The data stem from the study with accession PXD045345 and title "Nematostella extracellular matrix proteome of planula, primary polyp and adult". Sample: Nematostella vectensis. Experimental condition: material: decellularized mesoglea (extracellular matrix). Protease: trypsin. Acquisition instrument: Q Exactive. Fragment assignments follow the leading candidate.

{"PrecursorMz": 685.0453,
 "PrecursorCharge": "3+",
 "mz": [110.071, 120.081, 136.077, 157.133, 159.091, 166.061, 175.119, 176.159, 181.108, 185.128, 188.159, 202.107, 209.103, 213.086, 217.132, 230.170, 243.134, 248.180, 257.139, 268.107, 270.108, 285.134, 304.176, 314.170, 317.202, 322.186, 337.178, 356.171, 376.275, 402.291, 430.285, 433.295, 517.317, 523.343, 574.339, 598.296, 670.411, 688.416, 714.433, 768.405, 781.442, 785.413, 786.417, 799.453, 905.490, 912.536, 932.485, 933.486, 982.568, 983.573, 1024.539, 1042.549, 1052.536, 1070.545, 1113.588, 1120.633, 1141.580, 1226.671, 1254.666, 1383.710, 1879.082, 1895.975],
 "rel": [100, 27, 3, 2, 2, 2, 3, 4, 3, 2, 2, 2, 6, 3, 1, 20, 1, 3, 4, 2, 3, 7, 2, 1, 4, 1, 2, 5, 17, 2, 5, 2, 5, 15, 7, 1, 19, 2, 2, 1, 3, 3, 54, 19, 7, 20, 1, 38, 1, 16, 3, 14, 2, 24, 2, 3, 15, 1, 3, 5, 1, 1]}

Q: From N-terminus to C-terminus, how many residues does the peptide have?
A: It has 14 residues.

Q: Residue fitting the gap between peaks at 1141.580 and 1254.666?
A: The gap comes to 113.086. The residue that fits is leucine or isoleucine (L/I), residue mass 113.084.

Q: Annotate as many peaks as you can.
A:
  110.071 Imm-H
  120.081 Imm-F
  157.133 internal AL-CO
  181.108 internal HA-CO
  185.128 internal AL
  209.103 internal HA
  213.086 internal PD
  230.170 tag ion
  243.134 internal LQ[Deamidated]
  257.139 internal FH-CO
  270.108 internal GPD
  285.134 internal FH
  314.170 internal ALQ[Deamidated]
  317.202 b1
  322.186 internal HAL
  356.171 internal FHA
  376.275 y1
  402.291 a2
  430.285 b2
  517.317 b3
  523.343 y2
  574.339 b4
  670.411 y3
  768.405 b6-H2O
  781.442 y4-H2O
  786.417 b6
  799.453 y4
  905.490 a7
  912.536 y5
  933.486 b7
  983.573 y6
  1042.549 a8
  1052.536 b8-H2O
  1070.545 b8
  1113.588 a9
  1120.633 y7
  1141.580 b9
  1226.671 a10
  1254.666 b10
  1383.710 b11

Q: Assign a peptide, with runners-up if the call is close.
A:
- [TMT6plex]-SLSGPDFHALQ[Deamidated]FFK[TMT6plex] 99%

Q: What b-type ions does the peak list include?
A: b1, b2, b3, b4, b6, b7, b8, b9, b10 and b11.

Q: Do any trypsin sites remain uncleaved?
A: It has none.

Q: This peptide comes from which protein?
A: Uncharacterized protein (NEMVEDRAFT_v1g110064, A7S9M0), residues 154 to 167.

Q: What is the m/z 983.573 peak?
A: m/z 983.573 is assigned as y6, that is, the last 6 residues (ALQFFK), charge 1+.